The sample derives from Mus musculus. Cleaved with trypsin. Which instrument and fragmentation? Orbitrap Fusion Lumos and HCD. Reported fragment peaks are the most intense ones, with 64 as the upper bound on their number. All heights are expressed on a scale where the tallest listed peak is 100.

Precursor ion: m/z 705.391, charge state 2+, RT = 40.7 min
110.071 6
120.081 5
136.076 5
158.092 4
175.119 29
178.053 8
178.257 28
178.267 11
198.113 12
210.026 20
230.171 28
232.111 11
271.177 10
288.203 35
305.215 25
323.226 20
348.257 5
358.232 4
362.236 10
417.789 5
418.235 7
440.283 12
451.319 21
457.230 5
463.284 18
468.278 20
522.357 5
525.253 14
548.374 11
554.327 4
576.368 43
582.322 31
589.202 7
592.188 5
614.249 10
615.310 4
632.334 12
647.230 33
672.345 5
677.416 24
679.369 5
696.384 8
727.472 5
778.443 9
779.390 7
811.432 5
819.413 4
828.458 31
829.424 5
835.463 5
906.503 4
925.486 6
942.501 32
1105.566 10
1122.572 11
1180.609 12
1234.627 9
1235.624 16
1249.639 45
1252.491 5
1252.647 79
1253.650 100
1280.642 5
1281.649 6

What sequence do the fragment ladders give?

The precursor ion at m/z 705.391 carries charge 2+, so its neutral mass is 1408.767 Da.

y series | from C-terminus | start H2O + H+ (19.018):
y1 175.119: +156.101 = R
y2 288.203: +113.084 = L/I
y(n) 632.334: +344.131 = residues left unassigned
y(n) 828.458: +196.124 = perhaps P + V (order unknown)
y(n) 942.501: +114.043 = N
Last y ion to whole peptide (MH+): 467.27 = Y with the terminal +304.21

b ladder from the N-terminus, baseline proton = 1.007:
b1 468.278: +467.271 = Y with the terminal +304.21
b2 582.322: +114.044 = N
b3 679.369: +97.047 = P
b4 778.443: +99.074 = V
b5 835.463: +57.020 = G
b6 906.503: +71.040 = A
b8 1122.572: +216.069 = perhaps D + T, or E + S (order unknown)
Remaining mass between the last b ion and MH+ - H2O: 269.19 = perhaps L/I + R (order unknown)

Together the steps give (+304.21)-YNPVGA[gap 216.069]LR, with each open stretch written as its mass. Mass does not tell L from I, so L stands for either.

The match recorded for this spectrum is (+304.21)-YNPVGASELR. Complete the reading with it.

216.069: SE, 216.075 by calculation
Total: 1408.764 Da calculated, 1408.767 Da from the precursor.

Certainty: high
Fragment matches: y2 (288.20); y9 (942.50); b2 (582.32); y8 (828.46); y1 (175.12); cleaved tag (305.22); b1 (468.28); y6 (632.33); a1 (440.28); b8 (1122.57); y2-NH3 (271.18); b4 (778.44); precursor-H2O²⁺ (696.38); b3 (679.37); Imm-Y (136.08); b5 (835.46); y8-NH3 (811.43); y6-NH3 (615.31); b6 (906.50); y1-NH3 (158.09); a2 (554.33)